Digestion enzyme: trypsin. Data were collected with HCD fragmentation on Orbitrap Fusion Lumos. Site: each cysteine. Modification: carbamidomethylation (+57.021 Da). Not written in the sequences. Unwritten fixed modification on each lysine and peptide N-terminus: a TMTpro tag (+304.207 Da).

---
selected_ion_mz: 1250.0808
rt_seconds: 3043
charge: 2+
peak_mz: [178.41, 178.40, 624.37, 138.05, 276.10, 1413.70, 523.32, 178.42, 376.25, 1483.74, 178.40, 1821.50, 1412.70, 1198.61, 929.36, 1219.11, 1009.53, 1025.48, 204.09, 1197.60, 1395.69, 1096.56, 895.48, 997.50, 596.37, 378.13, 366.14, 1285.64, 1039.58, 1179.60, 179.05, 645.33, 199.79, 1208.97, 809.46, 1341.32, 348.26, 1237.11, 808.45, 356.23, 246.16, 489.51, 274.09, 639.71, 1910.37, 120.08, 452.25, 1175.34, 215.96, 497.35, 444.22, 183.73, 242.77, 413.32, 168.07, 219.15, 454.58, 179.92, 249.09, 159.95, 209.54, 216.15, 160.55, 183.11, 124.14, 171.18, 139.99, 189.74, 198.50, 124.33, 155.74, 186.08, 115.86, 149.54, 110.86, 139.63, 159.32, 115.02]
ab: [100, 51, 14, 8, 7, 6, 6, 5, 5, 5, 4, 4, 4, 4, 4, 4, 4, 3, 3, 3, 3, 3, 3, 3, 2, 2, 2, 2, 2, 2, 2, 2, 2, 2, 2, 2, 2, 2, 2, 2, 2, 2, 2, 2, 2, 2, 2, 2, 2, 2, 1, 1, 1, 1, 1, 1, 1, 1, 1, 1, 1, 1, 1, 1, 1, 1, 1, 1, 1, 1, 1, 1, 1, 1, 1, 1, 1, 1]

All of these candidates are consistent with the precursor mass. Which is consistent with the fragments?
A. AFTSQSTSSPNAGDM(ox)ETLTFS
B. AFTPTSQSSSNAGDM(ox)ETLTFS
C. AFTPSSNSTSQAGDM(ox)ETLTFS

Candidate C, AFTPSSNSTSQAGDM(ox)ETLTFS. Matched b and y ions: 5 for A, 5 for B and 10 for C.

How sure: 99%
Peak identities: 376.25: b1, 523.32: b2, 624.37: b3, 808.45: b5, 895.48: b6, 1009.53: b7, 1096.56: b8, 1197.60: b9, 1412.70: b11, 1483.74: b12, 1179.60: b9-H2O, 348.26: a1, 596.37: a3, 120.08: imm(F), 809.46: b5 M+1, 1198.61: b9 M+1, 1413.70: b11 M+1